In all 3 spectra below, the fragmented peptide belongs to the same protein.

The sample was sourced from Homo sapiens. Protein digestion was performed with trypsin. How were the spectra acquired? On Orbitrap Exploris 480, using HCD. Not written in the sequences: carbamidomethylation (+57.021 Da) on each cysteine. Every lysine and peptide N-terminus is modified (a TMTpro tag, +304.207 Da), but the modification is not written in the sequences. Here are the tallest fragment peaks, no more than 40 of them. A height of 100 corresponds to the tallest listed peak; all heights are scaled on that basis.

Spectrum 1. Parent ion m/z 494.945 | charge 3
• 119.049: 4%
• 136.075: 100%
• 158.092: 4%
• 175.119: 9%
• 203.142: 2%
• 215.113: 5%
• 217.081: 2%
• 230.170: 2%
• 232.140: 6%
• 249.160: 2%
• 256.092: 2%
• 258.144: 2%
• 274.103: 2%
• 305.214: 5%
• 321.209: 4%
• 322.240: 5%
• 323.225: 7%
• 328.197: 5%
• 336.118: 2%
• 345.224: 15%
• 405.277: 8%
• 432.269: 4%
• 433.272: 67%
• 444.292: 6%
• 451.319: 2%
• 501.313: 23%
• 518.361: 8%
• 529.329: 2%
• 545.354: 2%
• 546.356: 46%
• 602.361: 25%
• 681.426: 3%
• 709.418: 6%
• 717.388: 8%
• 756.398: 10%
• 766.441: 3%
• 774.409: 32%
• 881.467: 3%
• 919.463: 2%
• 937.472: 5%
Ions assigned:
mz,ion
175.119,y(1)+
232.140,y(2)+
345.224,y(3)+
444.292,y(4)+
501.313,y(5)+
602.361,y(6)+
717.388,y(7)+
774.409,y(8)+
937.472,y(9)+
433.272,b(1)+
546.356,b(2)+
709.418,b(3)+
766.441,b(4)+
881.467,b(5)+
158.092,y(1)-NH3+
215.113,y(2)-NH3+
328.197,y(3)-NH3+
756.398,y(8)-H2O+
919.463,y(9)-H2O+
529.329,b(2)-NH3+
405.277,a(1)+
518.361,a(2)+
681.426,a(3)+
217.081,int DT
256.092,int GDT-H2O
258.144,int TGV
274.103,int GDT
336.118,int YGD
136.075,imm Y
305.214,intact tag
Ranking:
* QLYGDTGVLGR (0.99)

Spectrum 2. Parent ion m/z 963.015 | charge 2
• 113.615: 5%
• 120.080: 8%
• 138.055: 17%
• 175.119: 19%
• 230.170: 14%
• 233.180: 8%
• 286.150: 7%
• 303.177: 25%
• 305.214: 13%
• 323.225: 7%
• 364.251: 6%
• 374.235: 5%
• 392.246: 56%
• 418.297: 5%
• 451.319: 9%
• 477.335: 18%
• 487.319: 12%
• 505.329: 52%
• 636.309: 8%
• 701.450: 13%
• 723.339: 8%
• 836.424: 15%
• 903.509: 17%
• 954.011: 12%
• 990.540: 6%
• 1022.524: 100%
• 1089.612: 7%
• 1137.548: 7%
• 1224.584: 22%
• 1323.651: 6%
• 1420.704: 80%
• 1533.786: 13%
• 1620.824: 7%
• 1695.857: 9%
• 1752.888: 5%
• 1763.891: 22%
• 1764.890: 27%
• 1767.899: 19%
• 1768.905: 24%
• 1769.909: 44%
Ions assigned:
mz,ion
175.119,y(1)+
303.177,y(2)+
636.309,y(5)+
723.339,y(6)+
836.424,y(7)+
1022.524,y(9)+
1137.548,y(10)+
1224.584,y(11)+
1323.651,y(12)+
1420.704,y(13)+
1533.786,y(14)+
392.246,b(1)+
505.329,b(2)+
701.450,b(4)+
903.509,b(6)+
990.540,b(7)+
1089.612,b(8)+
286.150,y(2)-NH3+
487.319,b(2)-H2O+
364.251,a(1)+
477.335,a(2)+
954.011,precursor-H2O++
120.080,imm F
305.214,intact tag
Ranking:
* SLPVSDSVLSGFEQR (0.99)

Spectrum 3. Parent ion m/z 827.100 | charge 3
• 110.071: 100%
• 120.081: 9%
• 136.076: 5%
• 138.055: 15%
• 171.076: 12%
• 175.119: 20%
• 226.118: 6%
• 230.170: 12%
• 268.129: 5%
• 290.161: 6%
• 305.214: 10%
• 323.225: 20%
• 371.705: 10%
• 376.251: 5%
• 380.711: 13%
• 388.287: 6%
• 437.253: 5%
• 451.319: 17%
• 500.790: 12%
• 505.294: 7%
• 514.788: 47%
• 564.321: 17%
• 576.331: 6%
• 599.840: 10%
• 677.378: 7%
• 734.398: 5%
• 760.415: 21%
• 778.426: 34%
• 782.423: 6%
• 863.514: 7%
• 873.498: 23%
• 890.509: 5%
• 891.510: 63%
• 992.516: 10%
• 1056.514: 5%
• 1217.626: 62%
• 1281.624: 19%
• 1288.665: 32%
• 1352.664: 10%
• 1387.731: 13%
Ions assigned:
mz,ion
175.119,y(1)+
1056.514,y(10)+
1281.624,y(12)+
1352.664,y(13)+
376.251,b(1)+
505.294,b(2)+
576.331,b(3)+
677.378,b(4)+
778.426,b(5)+
891.510,b(6)+
514.788,b(7)++
564.321,b(8)++
599.840,b(9)++
992.516,y(10)-CH4SO+
1217.626,y(12)-CH4SO+
1288.665,y(13)-CH4SO+
1387.731,y(14)-CH4SO+
760.415,b(5)-H2O+
873.498,b(6)-H2O+
782.423,b(13)-H2O++
863.514,a(6)+
226.118,int PQ
110.071,imm H
120.081,imm F
305.214,intact tag
Ranking:
* AEATTLHVAPQGTAM(ox)AVSTFR (0.99)

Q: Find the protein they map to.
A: Complement component C8 gamma chain (C8G, P07360).

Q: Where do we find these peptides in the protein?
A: AEATTLHVAPQGTAMAVSTFR (70-90), QLYGDTGVLGR (101-111), SLPVSDSVLSGFEQR (154-168).

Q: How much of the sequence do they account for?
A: 47 of 202 residues (23%).